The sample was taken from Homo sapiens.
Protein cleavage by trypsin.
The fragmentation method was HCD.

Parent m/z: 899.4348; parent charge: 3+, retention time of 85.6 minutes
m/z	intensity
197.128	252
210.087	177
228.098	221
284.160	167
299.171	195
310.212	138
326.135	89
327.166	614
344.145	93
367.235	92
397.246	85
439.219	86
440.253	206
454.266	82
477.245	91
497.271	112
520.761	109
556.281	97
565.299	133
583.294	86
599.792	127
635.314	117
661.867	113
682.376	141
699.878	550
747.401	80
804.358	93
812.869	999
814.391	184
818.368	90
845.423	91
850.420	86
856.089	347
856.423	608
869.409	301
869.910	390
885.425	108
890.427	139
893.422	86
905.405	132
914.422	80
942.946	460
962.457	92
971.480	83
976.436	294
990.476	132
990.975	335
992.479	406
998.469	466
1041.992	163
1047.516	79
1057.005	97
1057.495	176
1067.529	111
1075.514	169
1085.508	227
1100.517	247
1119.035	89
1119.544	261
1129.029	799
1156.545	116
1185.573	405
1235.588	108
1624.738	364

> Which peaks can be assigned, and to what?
{"y8": 818.368, "y9 +S": 905.405, "y10 +A": 976.436, "y11 +V": 1075.514, "y16": 1624.738, "y16^2": 812.869, "y17^2 +L": 869.409, "y18^2 +F": 942.946, "y19^2 +V": 992.479, "y20^2 +E": 1057.005, "y21^2 +S": 1100.517, "y22^2 +G": 1129.029, "y23^2 +I": 1185.573, "y25^3 +PV": 856.089, "b2 +[Carbamyl]-SP": 228.098, "b3 +V": 327.166, "b4 +I": 440.253, "b5 +G": 497.271, "y11-H2O": 1057.495, "y16-NH3^2": 804.358, "b2-H2O": 210.087, "a3": 299.171, "parent-H2O^3": 893.422, "internal PV": 197.128, "internal PVI": 310.212, "internal PVIG": 367.235, "internal PVIGS": 454.266, "y25^3 iso1": 856.423, "y17^2 iso1": 869.910}

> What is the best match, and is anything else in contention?
[Carbamyl]-SPVIGSEVFLPNSNHVASGAGEAEER, probability 99%